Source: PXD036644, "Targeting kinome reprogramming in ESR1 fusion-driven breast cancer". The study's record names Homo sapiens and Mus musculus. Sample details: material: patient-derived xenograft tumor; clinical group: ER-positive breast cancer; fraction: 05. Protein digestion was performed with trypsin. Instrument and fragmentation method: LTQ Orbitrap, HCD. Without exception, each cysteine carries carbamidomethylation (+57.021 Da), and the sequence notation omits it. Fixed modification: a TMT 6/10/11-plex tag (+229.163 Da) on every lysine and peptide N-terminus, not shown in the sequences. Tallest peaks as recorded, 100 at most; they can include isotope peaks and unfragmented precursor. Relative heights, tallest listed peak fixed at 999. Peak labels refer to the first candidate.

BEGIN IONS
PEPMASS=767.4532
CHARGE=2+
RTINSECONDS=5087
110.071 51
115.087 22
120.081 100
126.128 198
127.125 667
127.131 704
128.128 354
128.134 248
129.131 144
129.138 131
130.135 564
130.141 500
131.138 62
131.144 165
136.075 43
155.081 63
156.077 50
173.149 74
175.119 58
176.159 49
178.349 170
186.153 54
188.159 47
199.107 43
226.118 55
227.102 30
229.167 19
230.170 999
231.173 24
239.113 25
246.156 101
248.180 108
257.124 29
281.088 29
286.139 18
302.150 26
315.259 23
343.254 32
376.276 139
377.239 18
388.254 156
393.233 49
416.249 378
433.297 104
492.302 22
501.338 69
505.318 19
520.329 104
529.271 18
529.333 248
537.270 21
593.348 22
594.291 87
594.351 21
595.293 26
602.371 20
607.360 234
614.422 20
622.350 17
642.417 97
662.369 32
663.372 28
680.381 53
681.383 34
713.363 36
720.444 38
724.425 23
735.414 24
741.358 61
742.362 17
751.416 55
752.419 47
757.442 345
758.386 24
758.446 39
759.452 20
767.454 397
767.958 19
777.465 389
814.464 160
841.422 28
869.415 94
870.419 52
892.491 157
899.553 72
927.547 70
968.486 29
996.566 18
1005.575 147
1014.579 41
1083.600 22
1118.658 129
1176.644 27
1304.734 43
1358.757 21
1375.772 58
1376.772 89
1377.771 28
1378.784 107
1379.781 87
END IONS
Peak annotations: 376.28 (y1 +K) | 433.30 (y2 +G) | 520.33 (y3 +S) | 607.36 (y4 +S) | 720.44 (y5 +I) | 777.47 (y6 +G) | 892.49 (y7 +D) | 1005.58 (y8 +L) | 1118.66 (y9 +L) | 416.25 (b1 +W) | 529.33 (b2 +L) | 642.42 (b3 +L) | 757.44 (b4 +D) | 814.46 (b5 +G) | 927.55 (b6 +I) | 1014.58 (b7 +S) | 996.57 (b7-H2O) | 1083.60 (b8-H2O) | 388.25 (a1) | 501.34 (a2) | 614.42 (a3) | 899.55 (a6) | 767.45 (parent²⁺) | 286.14 (int(LDG)) | 230.17 (cleaved tag) | 126.13 (reporter ion) | 127.13 (reporter ion) | 127.13 (reporter ion) | 128.13 (reporter ion) | 128.13 (reporter ion) | 129.13 (reporter ion) | 129.14 (reporter ion) | 130.14 (reporter ion) | 130.14 (reporter ion) | 131.14 (reporter ion) | 131.14 (reporter ion) | 231.17 (cleaved tag 13C) | 758.45 (b4 13C) | 759.45 (b4 13C2) | 767.96 (parent²⁺ 13C)
Peptide matches: {"WLLDGISSGK": 0.99}
Mods: only the fixed ones; Molecular formula: C65[13C]8H118N14[15N]2O19; Theoretical neutral mass: 1532.8968 Da; Explained intensity: 75%; Bond coverage: 9 of 9; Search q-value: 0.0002; Taxon: Homo sapiens; Observed mass: 1532.892 Da; Order not fixed by the main ion series: none